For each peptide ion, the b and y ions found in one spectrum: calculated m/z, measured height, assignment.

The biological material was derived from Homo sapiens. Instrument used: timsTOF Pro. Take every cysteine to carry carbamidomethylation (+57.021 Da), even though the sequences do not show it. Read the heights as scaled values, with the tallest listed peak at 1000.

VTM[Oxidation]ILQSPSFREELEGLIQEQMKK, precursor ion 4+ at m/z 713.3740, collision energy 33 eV
{461.243, 943} b(4)
{534.307, 714} y(4)
{663.349, 552} y(5)
{702.385, 486} b(6)
{789.417, 333} b(7)
{791.408, 467} y(6)
{888.945, 686} b(15)++
{904.492, 752} y(7)
{1031.536, 1000} y(17)++
{1075.052, 190} y(18)++
{1139.081, 362} y(19)++
{1203.640, 895} y(10)

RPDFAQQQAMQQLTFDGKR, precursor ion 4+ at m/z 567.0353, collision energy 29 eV
{311.669, 676} y(5)++
{360.235, 535} y(3)
{369.188, 470} b(3)
{422.209, 519} b(7)++
{475.262, 319} y(4)
{482.764, 703} y(8)++
{486.238, 346} b(8)++
{516.257, 286} b(4)
{546.793, 508} y(9)++
{587.277, 103} b(10)++
{587.294, 1000} b(5)
{612.314, 465} y(10)++
{622.331, 454} y(5)
{647.832, 622} y(11)++
{715.336, 508} b(12)++
{715.352, 681} b(6)
{723.378, 1000} y(6)
{775.891, 449} y(13)++
{822.402, 595} b(14)++
{836.462, 411} y(7)
{843.411, 216} b(7)
{964.521, 346} y(8)
{971.469, 530} b(8)

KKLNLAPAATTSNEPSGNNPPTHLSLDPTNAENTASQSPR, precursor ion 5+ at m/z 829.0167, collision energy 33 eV
{484.324, 553} b(4)
{487.262, 1000} y(4)
{504.814, 459} b(10)++
{555.338, 329} b(11)++
{574.294, 494} y(5)
{587.776, 512} y(11)++
{597.408, 553} b(5)
{645.331, 735} y(6)
{668.445, 506} b(6)
{686.826, 424} y(13)++
{720.396, 553} b(14)++
{746.379, 688} y(7)
{768.923, 794} b(15)++
{844.398, 241} y(16)++
{860.422, 459} y(8)
{907.572, 124} b(9)
{954.992, 600} b(19)++
{989.465, 424} y(9)
{1003.519, 53} b(20)++

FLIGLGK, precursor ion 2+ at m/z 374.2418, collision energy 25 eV
{317.218, 719} y(3)
{374.240, 1000} y(4)
{374.244, 374} b(3)
{487.324, 930} y(5)
{600.408, 485} y(6)

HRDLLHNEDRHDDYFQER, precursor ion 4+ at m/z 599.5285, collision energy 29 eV
{318.185, 984} b(5)++
{386.714, 919} b(6)++
{409.194, 411} b(3)
{432.220, 702} y(3)
{443.736, 500} b(7)++
{522.278, 750} b(4)
{555.236, 395} y(8)++
{579.289, 436} y(4)
{633.286, 597} y(9)++
{635.362, 758} b(5)
{690.800, 693} y(10)++
{742.352, 89} y(5)
{755.321, 669} y(11)++
{772.421, 306} b(6)
{812.343, 1000} y(12)++
{857.379, 500} y(6)
{880.872, 597} y(13)++
{982.443, 436} b(15)++

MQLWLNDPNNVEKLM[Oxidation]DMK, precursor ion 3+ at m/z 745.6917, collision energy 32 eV
{260.106, 1000} b(2)
{278.153, 462} y(2)
{373.190, 909} b(3)
{393.180, 462} y(3)
{455.722, 742} y(7)++
{540.216, 651} y(4)
{559.270, 417} b(4)
{653.300, 477} y(5)
{667.826, 356} y(11)++
{672.354, 417} b(5)
{725.339, 773} y(12)++
{781.395, 151} y(6)
{782.361, 909} y(13)++
{786.397, 159} b(6)
{838.903, 803} y(14)++
{901.424, 167} b(7)
{910.437, 985} y(7)
{931.942, 909} y(15)++
{979.461, 750} b(16)++
{988.484, 901} y(16)++
{998.476, 341} b(8)
{1009.506, 250} y(8)
{1044.981, 705} b(17)++
{1052.514, 621} y(17)++
{1226.562, 174} b(10)
{1237.592, 227} y(10)
{1334.644, 197} y(11)

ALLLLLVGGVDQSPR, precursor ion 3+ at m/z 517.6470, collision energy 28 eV
{272.172, 548} y(2)
{298.213, 480} b(3)
{359.204, 262} y(3)
{411.297, 442} b(4)
{487.262, 1000} y(4)
{524.381, 447} b(5)
{602.289, 631} y(5)
{637.465, 252} b(6)
{701.358, 238} y(6)
{758.379, 277} y(7)
{815.401, 864} y(8)
{850.576, 359} b(9)
{914.469, 403} y(9)
{1027.553, 233} y(10)
{1253.721, 243} y(12)

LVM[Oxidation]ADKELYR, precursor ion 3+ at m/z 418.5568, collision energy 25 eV
{338.182, 772} y(2)
{354.706, 570} y(5)++
{360.195, 614} b(3)
{412.219, 557} y(6)++
{447.738, 588} y(7)++
{451.266, 304} y(3)
{521.255, 968} y(8)++
{570.790, 196} y(9)++
{580.309, 1000} y(4)
{708.404, 994} y(5)
{823.431, 323} y(6)
{894.468, 177} y(7)
{1041.503, 563} y(8)

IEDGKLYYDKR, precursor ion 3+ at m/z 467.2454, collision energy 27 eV
{303.214, 526} y(2)
{358.161, 391} b(3)
{415.182, 654} b(4)
{418.241, 1000} y(3)
{429.229, 711} y(6)++
{493.277, 340} y(7)++
{521.788, 506} y(8)++
{543.277, 327} b(5)
{579.301, 667} y(9)++
{581.304, 301} y(4)
{643.822, 461} y(10)++
{656.361, 301} b(6)
{744.367, 513} y(5)
{819.425, 417} b(7)
{857.452, 346} y(6)
{982.488, 385} b(8)

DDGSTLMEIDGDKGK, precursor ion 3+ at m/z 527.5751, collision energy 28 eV
{231.061, 259} b(2)
{252.642, 433} y(5)++
{288.083, 223} b(3)
{310.156, 238} y(6)++
{332.229, 266} y(3)
{447.256, 227} y(4)
{476.162, 241} b(5)
{496.740, 1000} y(9)++
{504.278, 596} y(5)
{553.282, 493} y(10)++
{589.246, 188} b(6)
{603.805, 96} y(11)++
{619.305, 809} y(6)
{647.321, 408} y(12)++
{675.832, 411} y(13)++
{732.389, 585} y(7)
{733.346, 188} y(14)++
{849.329, 174} b(8)
{861.431, 291} y(8)
{992.472, 266} y(9)
{1105.556, 209} y(10)